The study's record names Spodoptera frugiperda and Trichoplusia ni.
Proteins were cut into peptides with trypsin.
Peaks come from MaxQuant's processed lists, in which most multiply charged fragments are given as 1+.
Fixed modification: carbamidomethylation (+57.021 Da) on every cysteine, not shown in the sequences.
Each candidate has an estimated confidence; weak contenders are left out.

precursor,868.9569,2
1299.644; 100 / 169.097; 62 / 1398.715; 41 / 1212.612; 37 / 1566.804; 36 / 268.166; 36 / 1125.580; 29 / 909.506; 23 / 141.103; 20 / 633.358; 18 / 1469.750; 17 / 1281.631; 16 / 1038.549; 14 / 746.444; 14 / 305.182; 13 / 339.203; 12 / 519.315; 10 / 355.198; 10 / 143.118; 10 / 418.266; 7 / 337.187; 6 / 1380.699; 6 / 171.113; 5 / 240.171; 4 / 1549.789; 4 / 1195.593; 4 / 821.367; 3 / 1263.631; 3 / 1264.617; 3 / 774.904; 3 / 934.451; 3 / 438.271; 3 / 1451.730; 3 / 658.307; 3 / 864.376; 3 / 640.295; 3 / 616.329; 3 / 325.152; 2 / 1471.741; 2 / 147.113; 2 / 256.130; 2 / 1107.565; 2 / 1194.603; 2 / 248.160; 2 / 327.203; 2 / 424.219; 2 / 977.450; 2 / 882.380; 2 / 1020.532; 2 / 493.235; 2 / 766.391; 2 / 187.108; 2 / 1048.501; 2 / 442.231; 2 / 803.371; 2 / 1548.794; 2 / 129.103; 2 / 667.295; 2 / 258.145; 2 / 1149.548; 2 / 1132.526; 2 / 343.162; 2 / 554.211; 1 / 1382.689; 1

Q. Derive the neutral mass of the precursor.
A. The expression (m/z − 1.00728) × 2 evaluates to 1735.899 Da.

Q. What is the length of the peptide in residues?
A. Residues: 17.

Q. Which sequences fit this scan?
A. AVPAVSSSEYLNTLGTK
Est. probability: 0.99

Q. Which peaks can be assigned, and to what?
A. 129.103 -> y1-H2O, 141.103 -> int(PA-CO), 143.118 -> a2, 147.113 -> y1, 169.097 -> int(PA), 171.113 -> b2, 187.108 -> int(VS), 240.171 -> a3, 248.160 -> y2, 258.145 -> int(AVS), 268.166 -> b3, 305.182 -> y3, 339.203 -> b4, 355.198 -> int(PAVS), 418.266 -> y4, 438.271 -> b5, 442.231 -> int(PAVSS), 519.315 -> y5, 616.329 -> y6-NH3, 633.358 -> y6, 746.444 -> y7, 774.904 -> y15-H2O(2+), 909.506 -> y8, 1020.532 -> y9-H2O, 1038.549 -> y9, 1107.565 -> y10-H2O, 1125.580 -> y10, 1194.603 -> y11-H2O, 1195.593 -> y11-NH3, 1212.612 -> y11, 1281.631 -> y12-H2O, 1299.644 -> y12, 1380.699 -> y13-H2O, 1398.715 -> y13, 1451.730 -> y14-H2O, 1469.750 -> y14, 1471.741 -> b15-H2O, 1548.794 -> y15-H2O, 1549.789 -> y15-NH3, 1566.804 -> y15